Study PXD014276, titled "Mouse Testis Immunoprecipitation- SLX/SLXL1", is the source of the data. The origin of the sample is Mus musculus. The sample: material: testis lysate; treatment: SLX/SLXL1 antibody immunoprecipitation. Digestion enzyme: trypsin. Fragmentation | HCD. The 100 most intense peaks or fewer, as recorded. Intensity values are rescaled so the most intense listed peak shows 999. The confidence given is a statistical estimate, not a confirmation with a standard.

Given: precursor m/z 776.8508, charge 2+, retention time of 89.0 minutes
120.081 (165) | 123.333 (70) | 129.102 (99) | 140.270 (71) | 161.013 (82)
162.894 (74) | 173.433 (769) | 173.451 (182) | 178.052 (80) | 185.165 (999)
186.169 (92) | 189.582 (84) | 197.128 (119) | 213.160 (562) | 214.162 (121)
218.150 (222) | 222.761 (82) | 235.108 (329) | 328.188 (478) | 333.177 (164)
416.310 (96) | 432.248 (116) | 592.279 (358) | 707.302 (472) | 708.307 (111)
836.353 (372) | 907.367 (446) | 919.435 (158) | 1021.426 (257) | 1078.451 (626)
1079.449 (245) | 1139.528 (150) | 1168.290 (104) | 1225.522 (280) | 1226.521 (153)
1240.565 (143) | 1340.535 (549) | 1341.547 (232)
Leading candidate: LVDFGNAEDC[Carbamidomethyl]VDAK
Conf.: almost certain
Alternatives: none in contention
Modified residues: carbamidomethylation on C10; Chemical formula: C65H101N17O25S; Matched intensity: 73%; Bonds covered: 11 of 13; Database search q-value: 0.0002; Precursor neutral mass: 1551.687 Da; Residues the ladder does not order: L1-V2, A13-K14
Fragment matches:
  218.150 y2
  333.177 y3
  432.248 y4
  592.279 y5
  707.302 y6
  836.353 y7
  907.367 y8
  1021.426 y9
  1078.451 y10
  1225.522 y11
  1340.535 y12
  213.160 b2
  328.188 b3
  129.102 y1-H2O
  185.165 a2
  120.081 Imm-F
  186.169 a2 iso1
  214.162 b2 iso1
  708.307 y6 iso1
  1079.449 y10 iso1
  1226.521 y11 iso1
  1341.547 y12 iso1